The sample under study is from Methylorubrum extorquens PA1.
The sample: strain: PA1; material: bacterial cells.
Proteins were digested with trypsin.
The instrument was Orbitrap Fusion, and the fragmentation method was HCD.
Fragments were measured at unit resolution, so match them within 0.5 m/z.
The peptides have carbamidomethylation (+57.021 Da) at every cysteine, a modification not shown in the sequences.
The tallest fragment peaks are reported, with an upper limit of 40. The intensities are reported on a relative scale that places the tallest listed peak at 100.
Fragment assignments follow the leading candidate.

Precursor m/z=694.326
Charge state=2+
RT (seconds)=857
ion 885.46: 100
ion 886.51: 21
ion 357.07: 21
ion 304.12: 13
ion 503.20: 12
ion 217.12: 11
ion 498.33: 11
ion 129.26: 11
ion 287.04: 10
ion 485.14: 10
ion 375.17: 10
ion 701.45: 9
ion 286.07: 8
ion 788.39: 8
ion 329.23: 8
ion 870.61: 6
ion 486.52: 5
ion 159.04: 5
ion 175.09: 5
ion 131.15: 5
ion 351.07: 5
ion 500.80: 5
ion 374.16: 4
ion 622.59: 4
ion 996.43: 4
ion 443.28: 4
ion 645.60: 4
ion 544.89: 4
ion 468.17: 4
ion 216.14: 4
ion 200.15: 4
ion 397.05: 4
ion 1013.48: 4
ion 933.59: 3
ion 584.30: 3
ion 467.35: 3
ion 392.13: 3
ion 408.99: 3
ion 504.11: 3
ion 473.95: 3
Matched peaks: 885.46 -> y8, 886.51 -> y8+i, 357.07 -> b4-H2O, 304.12 -> b3 or y2, 503.20 -> b5 or y4, 217.12 -> b2, 498.33 -> y9-H2O(2+), 485.14 -> b5-H2O, 375.17 -> b4, 701.45 -> y6, 286.07 -> b3-H2O, 788.39 -> y7, 175.09 -> y1, 996.43 -> y9-NH3, 443.28 -> y8(2+), 1013.48 -> y9
Assignment: TDSAQPSPTAQER
How sure: confident, 99%
Chemical formula: C55H90N18O24
Bond coverage: 6 of 12
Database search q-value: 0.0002
Protein: Leucine--tRNA ligase (leuS, A0A2N9AUK5)
Organism: Methylorubrum extorquens
Observed mass: 1386.637 Da
Order not shown by the fragments: T1-D2, S3-A4, P8-E12